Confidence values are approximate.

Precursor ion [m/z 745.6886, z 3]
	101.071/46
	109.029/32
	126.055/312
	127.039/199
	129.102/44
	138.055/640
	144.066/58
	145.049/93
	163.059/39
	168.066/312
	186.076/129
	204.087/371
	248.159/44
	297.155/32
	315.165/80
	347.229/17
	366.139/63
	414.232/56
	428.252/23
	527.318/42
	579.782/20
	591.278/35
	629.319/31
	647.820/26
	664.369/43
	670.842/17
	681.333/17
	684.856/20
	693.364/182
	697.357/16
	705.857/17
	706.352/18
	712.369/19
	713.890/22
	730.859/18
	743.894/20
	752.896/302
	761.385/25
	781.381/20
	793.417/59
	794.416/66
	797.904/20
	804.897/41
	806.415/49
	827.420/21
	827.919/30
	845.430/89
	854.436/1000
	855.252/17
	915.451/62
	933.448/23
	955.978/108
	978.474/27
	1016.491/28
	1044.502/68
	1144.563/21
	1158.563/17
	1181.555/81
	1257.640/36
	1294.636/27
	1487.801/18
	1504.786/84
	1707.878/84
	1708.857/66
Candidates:
  VSQVLHEGGHN[Glycan:HexNAc2Hex2]VTK	90%
Modifications: an N-glycan of composition HexNAc2Hex2 on N11 | Chemical formula: C92H151N23O41 | Mass error: +0.1 ppm | Intensity explained: 69% | Bonds covered: 8 of 13 | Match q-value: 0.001
Interpreted peaks:
248.159  y2
347.229  y3
712.369  y7
978.474  y9
315.165  b3
414.232  b4
527.318  b5
664.369  b6
793.417  b7
1044.502  b10
1158.563  b11
579.782  b11++
1257.640  b12
629.319  b12++
129.102  y1-H2O
297.155  b3-H2O
670.842  b13-H2O++
138.055  HexNAc fragment
144.066  HexNAc fragment
168.066  HexNAc-2H2O
186.076  HexNAc-H2O
204.087  HexNAc
366.139  HexHexNAc
752.896  Y0++
854.436  Y1++
955.978  Y2++
1504.786  Y0
1707.878  Y1
428.252  internal-SQVL
101.071  immonium Q

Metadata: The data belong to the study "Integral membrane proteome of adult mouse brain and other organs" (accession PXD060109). organism=Mus musculus. The sample: genotype: wild type; material: kidney; extract: integral membrane fraction (carbonate-extracted); time: adult. Digestion: trypsin.